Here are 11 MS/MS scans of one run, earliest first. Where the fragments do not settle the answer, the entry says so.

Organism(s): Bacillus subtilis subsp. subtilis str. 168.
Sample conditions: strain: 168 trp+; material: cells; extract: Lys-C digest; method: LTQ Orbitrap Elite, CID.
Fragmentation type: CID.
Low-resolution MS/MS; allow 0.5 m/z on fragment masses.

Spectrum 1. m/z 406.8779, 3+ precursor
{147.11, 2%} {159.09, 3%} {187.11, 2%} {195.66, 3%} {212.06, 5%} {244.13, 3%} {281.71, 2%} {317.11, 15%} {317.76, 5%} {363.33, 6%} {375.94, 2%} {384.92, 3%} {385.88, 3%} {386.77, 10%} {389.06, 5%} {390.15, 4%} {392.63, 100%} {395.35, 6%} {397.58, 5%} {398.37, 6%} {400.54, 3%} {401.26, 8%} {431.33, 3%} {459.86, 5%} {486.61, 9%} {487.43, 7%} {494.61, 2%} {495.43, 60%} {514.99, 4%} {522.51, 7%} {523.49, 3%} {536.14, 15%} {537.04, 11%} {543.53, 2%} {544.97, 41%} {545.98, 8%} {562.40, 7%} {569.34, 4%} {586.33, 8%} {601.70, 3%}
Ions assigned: 495.43 = y9++, 544.97 = y10++, 317.11 = y6++, 486.61 = y9-H2O++ or y9-NH3++, 586.33 = b5, 562.40 = y5, 459.86 = y8++, 281.71 = y5++, 147.11 = y1
Best match: [+43.0058]-SVAREAGDRSK, 90%
Monoisotopic mass: 1217.6113 Da | Precursor mass error: +0.5 ppm

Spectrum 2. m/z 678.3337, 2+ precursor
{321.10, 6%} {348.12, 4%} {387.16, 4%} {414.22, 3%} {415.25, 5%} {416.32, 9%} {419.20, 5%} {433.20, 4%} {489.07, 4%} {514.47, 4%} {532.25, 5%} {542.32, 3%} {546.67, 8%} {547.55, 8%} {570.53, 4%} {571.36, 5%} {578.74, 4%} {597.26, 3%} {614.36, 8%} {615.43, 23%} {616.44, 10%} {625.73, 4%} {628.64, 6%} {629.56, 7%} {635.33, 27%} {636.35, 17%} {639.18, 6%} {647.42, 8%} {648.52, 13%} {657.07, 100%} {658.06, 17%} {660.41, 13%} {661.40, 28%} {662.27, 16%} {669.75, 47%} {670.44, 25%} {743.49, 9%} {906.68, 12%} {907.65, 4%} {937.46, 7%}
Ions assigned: 669.75 = parent-H2O++, 615.43 = y6, 906.68 = y8, 616.44 = y6 iso1, 743.49 = y7, 937.46 = b8, 321.10 = b3, 419.20 = y4, 907.65 = y8 iso1, 433.20 = b4-NH3, 348.12 = y3
Best match: [+43.0058]-GYGEYKPVASNK, 85%
Monoisotopic mass: 1354.6517 Da | Precursor mass error: +0.8 ppm

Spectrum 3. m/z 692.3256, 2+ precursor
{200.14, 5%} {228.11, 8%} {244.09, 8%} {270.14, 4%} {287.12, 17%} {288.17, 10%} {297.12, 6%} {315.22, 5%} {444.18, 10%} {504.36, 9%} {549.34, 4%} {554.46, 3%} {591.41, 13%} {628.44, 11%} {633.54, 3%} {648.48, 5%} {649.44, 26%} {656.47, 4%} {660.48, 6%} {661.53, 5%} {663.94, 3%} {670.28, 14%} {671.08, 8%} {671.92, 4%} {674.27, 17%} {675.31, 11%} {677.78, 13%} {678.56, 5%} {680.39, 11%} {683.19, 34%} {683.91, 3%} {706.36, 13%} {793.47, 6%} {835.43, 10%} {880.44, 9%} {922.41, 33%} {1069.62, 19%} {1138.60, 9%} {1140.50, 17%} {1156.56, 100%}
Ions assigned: 1156.56 = y10, 683.19 = parent-H2O++, 922.41 = y8, 1069.62 = y9, 1140.50 = b10, 287.12 = a3, 591.41 = y5, 706.36 = y6, 628.44 = y11++, 444.18 = b4-H2O, 835.43 = y7, 880.44 = b8, 1138.60 = y10-H2O, 504.36 = y4, 228.11 = b2, 244.09 = y2, 793.47 = b7, 660.48 = b6-H2O, 297.12 = b3-H2O, 200.14 = a2, 315.22 = b3, 549.34 = b5
Best match: [+57.0215]-AVSFSEDSPYPK, 65%

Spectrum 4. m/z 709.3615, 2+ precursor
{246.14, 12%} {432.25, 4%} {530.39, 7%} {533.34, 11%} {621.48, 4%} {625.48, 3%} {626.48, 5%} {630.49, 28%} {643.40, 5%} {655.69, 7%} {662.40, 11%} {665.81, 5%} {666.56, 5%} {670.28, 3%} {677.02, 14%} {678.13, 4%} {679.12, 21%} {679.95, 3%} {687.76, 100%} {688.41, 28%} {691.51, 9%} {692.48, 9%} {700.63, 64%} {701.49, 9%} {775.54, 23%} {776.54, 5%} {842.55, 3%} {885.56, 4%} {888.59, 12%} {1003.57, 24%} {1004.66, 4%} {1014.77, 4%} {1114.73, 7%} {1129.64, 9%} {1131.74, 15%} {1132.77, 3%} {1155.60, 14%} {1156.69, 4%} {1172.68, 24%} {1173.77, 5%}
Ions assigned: 700.63 = parent-H2O++, 630.49 = y11++, 1172.68 = b10, 1003.57 = y9, 775.54 = y7, 1131.74 = y10, 1155.60 = b10-NH3, 888.59 = y8, 246.14 = y2, 533.34 = y5, 662.40 = y6, 530.39 = b4, 1114.73 = y10-NH3, 626.48 = b5-NH3, 776.54 = y7 iso1, 1173.77 = b10 iso1, 643.40 = b5, 1156.69 = b10-NH3 iso1, 885.56 = b7, 432.25 = y4, 1004.66 = y9 iso1, 621.48 = y11-H2O++, 625.48 = b5-H2O, 1132.77 = y10 iso1
Best match: [+43.0058]-DKQDILETADVK, 85%
Monoisotopic mass: 1416.7096 Da | Precursor mass error: -0.8 ppm

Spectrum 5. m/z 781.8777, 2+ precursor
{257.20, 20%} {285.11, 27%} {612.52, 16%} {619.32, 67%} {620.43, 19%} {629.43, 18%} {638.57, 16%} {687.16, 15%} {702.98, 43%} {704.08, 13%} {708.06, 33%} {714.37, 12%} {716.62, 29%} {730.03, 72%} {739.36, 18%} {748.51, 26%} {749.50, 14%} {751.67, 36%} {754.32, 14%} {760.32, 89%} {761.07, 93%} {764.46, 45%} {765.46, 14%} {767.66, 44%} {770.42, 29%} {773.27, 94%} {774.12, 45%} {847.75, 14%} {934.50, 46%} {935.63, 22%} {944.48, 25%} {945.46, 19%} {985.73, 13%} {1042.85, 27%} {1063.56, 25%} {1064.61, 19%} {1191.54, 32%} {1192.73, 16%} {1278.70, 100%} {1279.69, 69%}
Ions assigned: 1278.70 = y11, 773.27 = parent-H2O++, 1279.69 = y11 iso1, 619.32 = y5, 934.50 = y7, 1191.54 = y10, 285.11 = b2, 748.51 = y6, 944.48 = b8, 1063.56 = y8, 935.63 = y7 iso1, 257.20 = a2, 945.46 = b8 iso1, 620.43 = y5 iso1, 1064.61 = y8 iso1, 629.43 = b6, 1192.73 = y10 iso1, 749.50 = y6 iso1
Best match: [+57.0215]-NISGAEWEPDFLK, 60%

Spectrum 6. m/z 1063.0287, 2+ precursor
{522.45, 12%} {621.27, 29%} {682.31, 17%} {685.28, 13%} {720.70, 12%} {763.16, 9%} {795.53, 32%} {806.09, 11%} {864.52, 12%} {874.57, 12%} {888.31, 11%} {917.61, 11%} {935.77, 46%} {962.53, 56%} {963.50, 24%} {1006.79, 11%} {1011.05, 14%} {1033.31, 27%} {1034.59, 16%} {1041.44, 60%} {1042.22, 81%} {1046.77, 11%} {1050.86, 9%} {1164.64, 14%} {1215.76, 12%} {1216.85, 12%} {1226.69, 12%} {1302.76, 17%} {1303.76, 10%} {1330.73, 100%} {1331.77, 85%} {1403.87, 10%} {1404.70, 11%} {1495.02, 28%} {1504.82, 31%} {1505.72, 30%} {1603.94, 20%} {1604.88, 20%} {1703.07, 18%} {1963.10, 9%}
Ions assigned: 935.77 = y16++, 795.53 = a7, 1504.82 = y13, 1505.72 = y13 iso1, 1604.88 = y14 iso1, 1603.94 = y14, 1703.07 = b15, 1302.76 = y11, 1226.69 = b11, 522.45 = y4 or b4, 1215.76 = y10, 1404.70 = y12 iso1, 1403.87 = y12, 1303.76 = y11 iso1
Best match: [+43.0058]-LVHEVTTSNSDLTYVEFK, 70%

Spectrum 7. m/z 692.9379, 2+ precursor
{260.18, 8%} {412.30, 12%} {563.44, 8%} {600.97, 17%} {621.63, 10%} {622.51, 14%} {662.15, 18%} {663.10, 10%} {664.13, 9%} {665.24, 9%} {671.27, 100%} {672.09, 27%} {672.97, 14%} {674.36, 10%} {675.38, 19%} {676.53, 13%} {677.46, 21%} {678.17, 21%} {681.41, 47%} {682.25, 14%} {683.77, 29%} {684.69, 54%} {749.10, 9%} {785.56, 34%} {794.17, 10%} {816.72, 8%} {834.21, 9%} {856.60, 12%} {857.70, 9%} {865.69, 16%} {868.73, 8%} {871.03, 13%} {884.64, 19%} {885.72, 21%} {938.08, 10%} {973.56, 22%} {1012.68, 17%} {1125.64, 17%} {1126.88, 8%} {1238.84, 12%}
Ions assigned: 785.56 = b6, 973.56 = y8, 884.64 = b7, 1012.68 = b8, 1125.64 = b9, 622.51 = b5, 856.60 = a7, 412.30 = b3, 1238.84 = b10, 260.18 = y2, 563.44 = b9++
Best match: [+43.0058]-RLVPLYVQLLK, 65%

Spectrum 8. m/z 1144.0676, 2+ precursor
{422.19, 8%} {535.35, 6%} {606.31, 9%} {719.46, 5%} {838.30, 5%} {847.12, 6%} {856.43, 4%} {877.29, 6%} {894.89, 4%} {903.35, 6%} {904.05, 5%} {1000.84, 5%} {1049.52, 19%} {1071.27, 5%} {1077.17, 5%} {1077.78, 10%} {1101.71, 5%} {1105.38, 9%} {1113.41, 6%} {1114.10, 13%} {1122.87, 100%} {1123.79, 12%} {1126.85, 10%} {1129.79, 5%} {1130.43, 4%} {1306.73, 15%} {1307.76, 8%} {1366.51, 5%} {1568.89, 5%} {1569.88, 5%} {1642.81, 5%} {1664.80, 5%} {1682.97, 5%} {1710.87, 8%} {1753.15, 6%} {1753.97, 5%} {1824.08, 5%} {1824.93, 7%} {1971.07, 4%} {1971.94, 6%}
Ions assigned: 1306.73 = y11, 1077.78 = y9, 606.31 = b6, 1307.76 = y11 iso1, 1710.87 = b15, 422.19 = b4, 535.35 = b5, 877.29 = y15++, 1971.94 = b17 iso1, 1568.89 = y13, 1569.88 = y13 iso1, 1824.08 = b16, 1071.27 = b19++, 719.46 = b7, 1971.07 = b17
Best match: [+43.0058]-GSYAIALFDNDNRETIFVAK, 85%
Monoisotopic mass: 2286.1281 Da | Precursor mass error: -3.2 ppm

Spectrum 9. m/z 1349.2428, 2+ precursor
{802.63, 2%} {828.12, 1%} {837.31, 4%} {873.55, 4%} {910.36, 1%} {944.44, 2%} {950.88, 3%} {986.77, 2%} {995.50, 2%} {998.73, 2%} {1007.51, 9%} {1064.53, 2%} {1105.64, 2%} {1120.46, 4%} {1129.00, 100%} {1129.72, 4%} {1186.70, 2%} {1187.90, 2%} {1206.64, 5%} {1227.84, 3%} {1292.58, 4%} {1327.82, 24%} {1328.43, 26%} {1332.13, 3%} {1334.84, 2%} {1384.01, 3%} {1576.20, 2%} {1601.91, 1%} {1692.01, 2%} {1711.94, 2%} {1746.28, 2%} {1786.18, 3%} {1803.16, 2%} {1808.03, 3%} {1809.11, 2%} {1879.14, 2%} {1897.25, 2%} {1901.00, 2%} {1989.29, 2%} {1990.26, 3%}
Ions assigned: 1129.00 = y21++, 1327.82 = a13, 1007.51 = b10, 1292.58 = y24++, 873.55 = y8, 1808.03 = b17-NH3, 1227.84 = b12, 1879.14 = b18-NH3, 986.77 = y9, 995.50 = y18++, 802.63 = y7, 1064.53 = b11, 1711.94 = b16, 1809.11 = b17-NH3 iso1
Best match: [+43.0058]-AVIDPAVGLQGYQAREIAFAINIPK, 40%

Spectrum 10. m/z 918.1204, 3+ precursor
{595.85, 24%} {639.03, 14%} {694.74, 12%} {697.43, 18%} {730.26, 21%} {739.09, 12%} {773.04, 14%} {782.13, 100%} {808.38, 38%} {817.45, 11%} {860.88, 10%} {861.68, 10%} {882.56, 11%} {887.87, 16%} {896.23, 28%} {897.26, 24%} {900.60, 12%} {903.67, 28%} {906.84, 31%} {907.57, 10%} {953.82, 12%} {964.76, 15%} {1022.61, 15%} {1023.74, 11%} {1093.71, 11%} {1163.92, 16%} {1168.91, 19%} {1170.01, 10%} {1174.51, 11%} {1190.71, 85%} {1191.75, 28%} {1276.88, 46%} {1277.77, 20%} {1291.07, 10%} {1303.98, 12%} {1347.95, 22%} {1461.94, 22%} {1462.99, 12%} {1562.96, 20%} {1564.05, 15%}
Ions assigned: no ion series assigned
Best match: no peptide assigned

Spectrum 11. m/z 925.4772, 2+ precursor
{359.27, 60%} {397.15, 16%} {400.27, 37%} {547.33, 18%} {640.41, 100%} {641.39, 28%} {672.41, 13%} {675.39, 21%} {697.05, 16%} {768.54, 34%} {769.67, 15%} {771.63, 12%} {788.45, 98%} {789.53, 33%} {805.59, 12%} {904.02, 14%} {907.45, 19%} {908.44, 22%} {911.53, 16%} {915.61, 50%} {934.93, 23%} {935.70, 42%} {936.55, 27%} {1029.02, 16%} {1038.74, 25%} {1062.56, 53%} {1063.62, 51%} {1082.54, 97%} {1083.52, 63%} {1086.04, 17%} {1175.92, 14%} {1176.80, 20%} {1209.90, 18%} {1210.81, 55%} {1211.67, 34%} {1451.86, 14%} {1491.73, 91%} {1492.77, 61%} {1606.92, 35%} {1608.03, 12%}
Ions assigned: 640.41 = y6, 788.45 = b6, 1082.54 = b8, 1491.73 = b12, 1083.52 = b8 iso1, 1492.77 = b12 iso1, 359.27 = y3, 1210.81 = b9, 1062.56 = y9, 915.61 = y8, 400.27 = b3, 1606.92 = b13, 1211.67 = b9 iso1, 768.54 = y7, 789.53 = b6 iso1, 641.39 = y6 iso1, 675.39 = b5, 547.33 = b4, 769.67 = y7 iso1, 1175.92 = y10, 1608.03 = b13 iso1
Best match: [+43.0058]-ENIFQLFFQPALDPK, 90%
Monoisotopic mass: 1848.9410 Da | Precursor mass error: -0.6 ppm